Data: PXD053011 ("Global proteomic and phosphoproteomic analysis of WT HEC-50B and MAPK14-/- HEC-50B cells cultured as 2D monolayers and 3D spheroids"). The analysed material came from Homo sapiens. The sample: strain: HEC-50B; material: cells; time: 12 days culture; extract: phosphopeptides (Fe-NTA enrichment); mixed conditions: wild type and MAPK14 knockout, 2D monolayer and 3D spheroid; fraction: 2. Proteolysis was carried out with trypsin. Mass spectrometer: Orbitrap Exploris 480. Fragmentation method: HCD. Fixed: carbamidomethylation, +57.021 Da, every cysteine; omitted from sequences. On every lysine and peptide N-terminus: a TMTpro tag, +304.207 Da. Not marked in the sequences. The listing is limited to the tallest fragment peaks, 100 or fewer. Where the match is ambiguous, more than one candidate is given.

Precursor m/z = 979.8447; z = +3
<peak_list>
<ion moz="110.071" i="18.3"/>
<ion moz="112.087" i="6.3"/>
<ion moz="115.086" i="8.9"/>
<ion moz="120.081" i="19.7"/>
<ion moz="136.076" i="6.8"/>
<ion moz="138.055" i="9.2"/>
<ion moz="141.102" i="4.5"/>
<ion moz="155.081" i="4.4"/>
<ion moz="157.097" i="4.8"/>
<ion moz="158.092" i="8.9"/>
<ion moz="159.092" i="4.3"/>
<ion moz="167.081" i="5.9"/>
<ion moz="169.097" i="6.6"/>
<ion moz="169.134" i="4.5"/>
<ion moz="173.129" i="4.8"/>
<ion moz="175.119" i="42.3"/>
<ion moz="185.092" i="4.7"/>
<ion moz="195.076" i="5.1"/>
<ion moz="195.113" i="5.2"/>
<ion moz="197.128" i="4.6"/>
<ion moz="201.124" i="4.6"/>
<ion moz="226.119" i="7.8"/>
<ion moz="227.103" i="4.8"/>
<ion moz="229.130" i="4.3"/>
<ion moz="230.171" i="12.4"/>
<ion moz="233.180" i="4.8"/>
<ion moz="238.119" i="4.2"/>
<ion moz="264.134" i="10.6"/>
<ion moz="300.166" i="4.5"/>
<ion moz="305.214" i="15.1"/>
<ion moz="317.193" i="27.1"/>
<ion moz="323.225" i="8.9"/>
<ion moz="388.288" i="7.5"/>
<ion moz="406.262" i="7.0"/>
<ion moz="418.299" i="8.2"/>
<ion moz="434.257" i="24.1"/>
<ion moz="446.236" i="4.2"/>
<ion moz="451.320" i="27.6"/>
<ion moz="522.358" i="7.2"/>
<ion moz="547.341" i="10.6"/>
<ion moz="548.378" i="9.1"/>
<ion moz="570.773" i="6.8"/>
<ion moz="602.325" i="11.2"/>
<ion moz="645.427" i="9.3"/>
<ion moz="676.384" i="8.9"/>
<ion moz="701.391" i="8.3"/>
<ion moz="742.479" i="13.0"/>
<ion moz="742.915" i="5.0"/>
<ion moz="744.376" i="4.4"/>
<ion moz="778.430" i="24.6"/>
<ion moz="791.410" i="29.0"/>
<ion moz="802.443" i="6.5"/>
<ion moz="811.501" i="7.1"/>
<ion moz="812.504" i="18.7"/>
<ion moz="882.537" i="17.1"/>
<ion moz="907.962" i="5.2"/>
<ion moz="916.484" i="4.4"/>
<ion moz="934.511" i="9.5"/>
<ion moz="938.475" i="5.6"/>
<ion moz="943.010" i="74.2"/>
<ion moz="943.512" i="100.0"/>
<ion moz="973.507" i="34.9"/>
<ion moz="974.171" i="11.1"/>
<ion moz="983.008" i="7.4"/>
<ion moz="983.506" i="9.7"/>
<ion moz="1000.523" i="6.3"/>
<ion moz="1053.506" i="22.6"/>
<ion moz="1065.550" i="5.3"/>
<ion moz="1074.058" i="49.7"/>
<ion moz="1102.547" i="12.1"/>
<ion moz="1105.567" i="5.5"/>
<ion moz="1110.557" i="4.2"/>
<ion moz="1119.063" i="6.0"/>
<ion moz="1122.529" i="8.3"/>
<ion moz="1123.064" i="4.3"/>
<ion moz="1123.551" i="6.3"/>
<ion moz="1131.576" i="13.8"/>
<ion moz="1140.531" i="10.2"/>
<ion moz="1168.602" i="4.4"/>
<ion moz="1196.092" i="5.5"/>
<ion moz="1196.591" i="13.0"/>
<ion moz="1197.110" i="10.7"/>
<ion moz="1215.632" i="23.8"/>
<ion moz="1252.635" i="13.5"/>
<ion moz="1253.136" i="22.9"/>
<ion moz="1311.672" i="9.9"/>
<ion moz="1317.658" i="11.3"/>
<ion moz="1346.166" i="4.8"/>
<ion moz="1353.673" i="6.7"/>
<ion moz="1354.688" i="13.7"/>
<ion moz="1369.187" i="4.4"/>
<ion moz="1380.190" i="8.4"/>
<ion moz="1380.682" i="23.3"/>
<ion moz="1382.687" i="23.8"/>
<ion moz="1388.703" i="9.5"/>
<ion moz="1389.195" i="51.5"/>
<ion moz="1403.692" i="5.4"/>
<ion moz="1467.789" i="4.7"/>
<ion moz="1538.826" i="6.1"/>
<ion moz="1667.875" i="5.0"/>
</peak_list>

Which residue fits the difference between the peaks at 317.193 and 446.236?
The match is glutamate (E): gap 129.043, residue mass 129.043.

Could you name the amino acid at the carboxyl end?
Arginine, symbol R.

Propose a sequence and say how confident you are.
EIEDFDSLEALRLEGNTVGVEAAR
Probability: 99%

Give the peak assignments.
mz,ion
112.087,immonium R-NH3
120.081,immonium F
157.097,VG internal
158.092,y1-NH3
173.129,SL-CO internal
175.119,y1
201.124,SL internal
229.130,y2-NH3
300.166,y3-NH3
305.214,intact tag
317.193,y3
406.262,a1
434.257,b1
446.236,y4
547.341,b2
602.325,y6
676.384,b3
701.391,y7
742.915,y14 2+
778.430,y15 2+
791.410,b4
802.443,y8
916.484,y9
938.475,b5
943.010,y18 2+
943.512,y18 2+ isotope
973.507,y10
974.171,precursor-NH3 3+
983.008,b14 2+
983.506,b14 2+ isotope
1000.523,y19 2+
1053.506,b6
1065.550,y20-NH3 2+
1074.058,y20 2+
1102.547,y11
1110.557,b17-NH3 2+
1119.063,b17 2+
1122.529,b7-H2O
1123.064,y21-NH3 2+
1131.576,y21 2+
1140.531,b7
1168.602,b18 2+
1196.092,y22 2+
1196.591,y22 2+ isotope
1197.110,b19 2+
1215.632,y12
1252.635,y23 2+
1253.136,y23 2+ isotope
1467.789,y14-NH3
1538.826,y15-NH3
1667.875,y16-NH3